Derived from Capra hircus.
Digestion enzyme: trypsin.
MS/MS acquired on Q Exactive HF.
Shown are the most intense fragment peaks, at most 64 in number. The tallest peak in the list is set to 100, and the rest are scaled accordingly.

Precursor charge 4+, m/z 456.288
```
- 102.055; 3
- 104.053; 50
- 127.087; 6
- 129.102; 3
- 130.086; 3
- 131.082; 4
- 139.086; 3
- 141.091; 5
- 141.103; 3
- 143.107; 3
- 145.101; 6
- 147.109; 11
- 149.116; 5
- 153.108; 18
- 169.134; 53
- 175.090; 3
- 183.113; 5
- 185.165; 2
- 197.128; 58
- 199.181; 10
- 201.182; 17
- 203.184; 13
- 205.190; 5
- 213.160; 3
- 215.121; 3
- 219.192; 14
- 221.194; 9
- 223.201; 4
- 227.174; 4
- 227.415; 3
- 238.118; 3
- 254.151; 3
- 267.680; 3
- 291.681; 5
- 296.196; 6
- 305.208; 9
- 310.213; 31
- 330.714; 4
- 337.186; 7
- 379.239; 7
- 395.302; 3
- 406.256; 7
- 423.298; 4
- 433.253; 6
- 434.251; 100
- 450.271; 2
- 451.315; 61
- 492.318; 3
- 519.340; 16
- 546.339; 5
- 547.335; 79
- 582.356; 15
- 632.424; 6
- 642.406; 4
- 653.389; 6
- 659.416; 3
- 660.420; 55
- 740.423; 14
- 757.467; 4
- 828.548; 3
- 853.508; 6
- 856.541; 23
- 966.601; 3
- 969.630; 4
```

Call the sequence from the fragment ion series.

The precursor has m/z 456.288 and charge 4+, which gives a neutral mass of 1821.123 Da.

With water plus a proton (19.018) as the starting point, the y ladder from the C-terminus reads:
y1 451.315: +432.297 = K(+304.21)
y2 582.356: +131.041 = M
y3 653.389: +71.033 = A
y4 740.423: +87.034 = S
y5 853.508: +113.085 = L/I
y6 966.601: +113.093 = L/I
Gap from the last y ion to MH+: 855.53 = a gap of unknown composition

From the N-terminus, the b series, with one proton (1.007) as its origin:
b1 434.251: +433.244 = E with the terminal +304.21
b2 547.335: +113.084 = L/I
b3 660.420: +113.085 = L/I
b4 757.467: +97.047 = P
b5 856.541: +99.074 = V
b6 969.630: +113.089 = L/I

The match is (itraq8)-ELLPVLISAMK(itraq8) (calculated mass 1821.126 Da). The masses do not tell L from I, so that choice is not read from the ladders.

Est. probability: 0.99
Peaks accounted for: 102.055 is immonium E, 104.053 is immonium M, 169.134 is internal PV-CO, 185.165 is internal VL-CO, 197.128 is internal PV, 199.181 is internal LL-CO, 213.160 is internal VL, 227.174 is internal LL, 291.681 is y2²⁺, 305.208 is whole tag, 310.213 is internal LPV, 406.256 is a1, 434.251 is b1, 451.315 is y1, 519.340 is a2, 547.335 is b2, 582.356 is y2, 632.424 is a3, 642.406 is b3-H2O, 653.389 is y3, 660.420 is b3, 740.423 is y4, 757.467 is b4, 828.548 is a5, 853.508 is y5, 856.541 is b5, 966.601 is y6, 969.630 is b6